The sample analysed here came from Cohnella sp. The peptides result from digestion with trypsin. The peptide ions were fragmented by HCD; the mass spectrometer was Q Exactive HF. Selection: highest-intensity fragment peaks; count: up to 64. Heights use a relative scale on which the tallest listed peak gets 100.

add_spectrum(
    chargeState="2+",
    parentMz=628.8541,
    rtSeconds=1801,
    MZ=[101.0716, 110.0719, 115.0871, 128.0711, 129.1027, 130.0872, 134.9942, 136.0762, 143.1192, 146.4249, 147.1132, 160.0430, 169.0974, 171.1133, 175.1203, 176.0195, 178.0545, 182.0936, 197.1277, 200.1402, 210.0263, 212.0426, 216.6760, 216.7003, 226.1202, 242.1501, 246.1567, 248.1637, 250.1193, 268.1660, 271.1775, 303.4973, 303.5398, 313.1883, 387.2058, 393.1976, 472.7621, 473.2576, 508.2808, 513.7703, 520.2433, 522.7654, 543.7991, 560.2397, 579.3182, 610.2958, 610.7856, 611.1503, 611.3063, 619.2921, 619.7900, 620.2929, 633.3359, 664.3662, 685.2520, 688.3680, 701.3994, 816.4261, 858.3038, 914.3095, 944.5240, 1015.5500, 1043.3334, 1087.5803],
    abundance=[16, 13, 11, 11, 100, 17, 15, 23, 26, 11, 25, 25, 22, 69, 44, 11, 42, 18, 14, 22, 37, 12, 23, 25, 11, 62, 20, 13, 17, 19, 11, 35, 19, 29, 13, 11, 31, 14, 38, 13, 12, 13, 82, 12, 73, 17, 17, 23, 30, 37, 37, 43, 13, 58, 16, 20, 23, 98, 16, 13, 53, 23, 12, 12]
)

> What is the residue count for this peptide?
12 residues in total.

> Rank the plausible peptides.
VAAAKDDVQLAR
Estimated probability: 99%
Runners-up: -

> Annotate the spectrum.
175.1203 y1, 246.1567 y2, 701.3994 y6, 816.4261 y7, 944.5240 y8, 472.7621 y8 2+, 1015.5500 y9, 508.2808 y9 2+, 543.7991 y10 2+, 579.3182 y11 2+, 171.1133 b2, 242.1501 b3, 313.1883 b4, 143.1192 a2, 271.1775 int. AAK, 101.0716 imm. Q

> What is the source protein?
Alpha-amylase family glycosyl hydrolase (KB449_26665, A0ABT6TQH7, Cohnella hashimotonis), residues 293 to 304.